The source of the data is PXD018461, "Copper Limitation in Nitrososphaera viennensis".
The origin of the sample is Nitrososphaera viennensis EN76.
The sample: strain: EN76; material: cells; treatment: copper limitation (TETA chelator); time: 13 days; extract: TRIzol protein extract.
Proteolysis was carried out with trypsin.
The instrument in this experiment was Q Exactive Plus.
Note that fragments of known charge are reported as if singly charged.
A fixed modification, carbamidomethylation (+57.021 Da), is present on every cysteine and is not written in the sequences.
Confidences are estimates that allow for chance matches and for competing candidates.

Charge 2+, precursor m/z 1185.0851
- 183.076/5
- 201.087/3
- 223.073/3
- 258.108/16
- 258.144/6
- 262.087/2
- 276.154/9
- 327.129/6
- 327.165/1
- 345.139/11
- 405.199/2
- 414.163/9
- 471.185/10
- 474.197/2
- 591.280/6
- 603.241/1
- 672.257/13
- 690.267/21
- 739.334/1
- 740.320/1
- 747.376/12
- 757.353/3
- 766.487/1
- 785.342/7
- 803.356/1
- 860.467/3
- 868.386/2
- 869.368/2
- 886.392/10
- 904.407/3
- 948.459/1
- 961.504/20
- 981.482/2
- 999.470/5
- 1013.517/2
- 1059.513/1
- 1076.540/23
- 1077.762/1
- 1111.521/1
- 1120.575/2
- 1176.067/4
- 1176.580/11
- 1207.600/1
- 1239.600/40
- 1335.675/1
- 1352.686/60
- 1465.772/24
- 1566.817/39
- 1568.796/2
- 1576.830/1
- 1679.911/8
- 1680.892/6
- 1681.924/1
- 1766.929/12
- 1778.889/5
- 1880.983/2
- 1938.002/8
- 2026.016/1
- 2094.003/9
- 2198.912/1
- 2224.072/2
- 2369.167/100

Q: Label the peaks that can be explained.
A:
| m/z | ion |
|---|---|
| 183.076 | b(2)-H2O |
| 201.087 | b(2) |
| 258.108 | b(3) |
| 258.144 | y(2)-H2O |
| 276.154 | y(2) |
| 327.129 | b(4)-H2O |
| 345.139 | b(4) |
| 405.199 | y(3) |
| 414.163 | b(5)-H2O |
| 471.185 | b(6)-H2O |
| 591.280 | y(4) |
| 603.241 | b(7) |
| 672.257 | b(8)-H2O |
| 690.267 | b(8) |
| 747.376 | y(5) |
| 785.342 | b(9)-H2O |
| 803.356 | b(9) |
| 860.467 | y(6) |
| 886.392 | b(10)-H2O |
| 904.407 | b(10) |
| 961.504 | y(7) |
| 999.470 | b(11)-H2O |
| 1059.513 | y(8)-NH3 |
| 1076.540 | y(8) |
| 1120.575 | y(20)²⁺ |
| 1176.067 | p-H2O²⁺ |
| 1176.580 | p-NH3²⁺ |
| 1239.600 | y(9) |
| 1335.675 | y(10)-NH3 |
| 1352.686 | y(10) |
| 1465.772 | y(11) |
| 1566.817 | y(12) |
| 1679.911 | y(13) |
| 1766.929 | y(14) |
| 1778.889 | b(17) |
| 1880.983 | y(15) |
| 1938.002 | y(16) |
| 2094.003 | b(19) |
| 2369.167 | p |

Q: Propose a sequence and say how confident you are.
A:
* (ac)-SAGSSGNSLTILYDTIRWEEK, probability 99%

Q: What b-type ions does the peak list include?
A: b2, b3, b4, b7, b8, b9, b10, b17 and b19.

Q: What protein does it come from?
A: Alpha-aminoadipate lysW ligase LysX (lysX1, A0A060HMP5), residues 2 to 22.

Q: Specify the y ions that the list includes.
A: y2, y3, y4, y5, y6, y7, y8, y9, y10, y11, y12, y13, y14, y15, y16 and y20.